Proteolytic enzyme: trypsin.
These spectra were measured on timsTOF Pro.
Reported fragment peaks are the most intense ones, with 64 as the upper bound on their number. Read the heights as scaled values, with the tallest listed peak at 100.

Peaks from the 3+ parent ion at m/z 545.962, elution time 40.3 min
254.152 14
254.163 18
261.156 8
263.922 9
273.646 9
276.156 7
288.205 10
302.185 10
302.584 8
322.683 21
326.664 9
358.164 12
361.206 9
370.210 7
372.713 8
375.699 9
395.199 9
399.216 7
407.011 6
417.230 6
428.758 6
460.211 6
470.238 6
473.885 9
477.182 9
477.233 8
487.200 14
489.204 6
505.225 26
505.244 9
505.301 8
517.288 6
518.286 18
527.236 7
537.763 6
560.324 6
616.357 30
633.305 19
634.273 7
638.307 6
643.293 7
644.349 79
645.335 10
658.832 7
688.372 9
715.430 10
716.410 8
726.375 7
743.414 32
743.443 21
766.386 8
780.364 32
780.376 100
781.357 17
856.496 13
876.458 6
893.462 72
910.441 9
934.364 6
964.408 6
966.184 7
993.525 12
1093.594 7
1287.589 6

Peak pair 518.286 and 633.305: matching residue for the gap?
A difference of 115.019 is observed; it matches aspartate (D), residue mass 115.027.

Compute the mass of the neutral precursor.
The value is 1634.864 Da, the product of (m/z − 1.00728) and 3.

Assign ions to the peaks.
276.156 is y2, 518.286 is y4, 633.305 is y5, 780.376 is y6, 893.462 is y7, 254.163 is b2, 417.230 is b3, 644.349 is b5, 322.683 is b5^2, 743.414 is b6, 856.496 is b7, 428.758 is b7^2, 399.216 is b3-H2O, 616.357 is a5, 715.430 is a6, 358.164 is int DEI

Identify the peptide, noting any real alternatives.
RPYQVVLFDEIEK
Reliability: 99%

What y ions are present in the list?
y2, y4, y5, y6 and y7.

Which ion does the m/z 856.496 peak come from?
Peak at m/z 856.496, assigned b7: the first 7 residues (RPYQVVL), charge 1+.

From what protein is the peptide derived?
Chaperone protein ClpB (clpB, Q9A9T4), residues 667 to 679.

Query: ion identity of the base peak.
m/z 780.376 is y6: the last 6 residues (FDEIEK), charge 1+.